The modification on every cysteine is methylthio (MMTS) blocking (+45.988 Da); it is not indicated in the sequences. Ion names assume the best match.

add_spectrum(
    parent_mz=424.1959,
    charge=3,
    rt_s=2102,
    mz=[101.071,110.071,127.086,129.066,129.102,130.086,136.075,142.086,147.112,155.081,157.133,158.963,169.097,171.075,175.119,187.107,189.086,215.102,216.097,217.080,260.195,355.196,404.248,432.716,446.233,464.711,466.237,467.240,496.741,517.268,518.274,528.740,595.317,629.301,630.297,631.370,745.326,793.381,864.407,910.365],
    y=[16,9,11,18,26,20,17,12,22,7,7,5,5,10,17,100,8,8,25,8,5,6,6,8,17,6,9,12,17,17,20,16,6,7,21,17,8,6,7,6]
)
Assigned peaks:
147.112 → y1 +K
595.317 → y4 +RYE
464.711 → y7^2+ +AM(ox)D
528.740 → y9^2+ +GA
215.102 → b2 +DV
129.102 → y1-H2O
130.086 → y1-NH3
793.381 → y6-CH4SO
496.741 → y9-CH4SO^2+
187.107 → a2
136.075 → imm(Y)
Best hit: DVGAAM(ox)DRYEK
Assignment confidence: 0.90
Other possibilities: nothing close
Modifications: oxidation on M6
Formula: C52H83N15O20S
Error: -0.1 ppm
Share of listed intensity explained: 43%
Cleavages seen: 4 of 10
Protein match: Arginine--tRNA ligase, cytoplasmic (YDR341C, Q05506)
Location: 351-361

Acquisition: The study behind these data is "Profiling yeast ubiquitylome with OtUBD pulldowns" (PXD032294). The sample was sourced from Saccharomyces cerevisiae. The sample: material: whole cell lysate, affinity pulldown eluate; medium: YPD; time: mid-exponential phase. The protease used was trypsin. The instrument used was Q Exactive.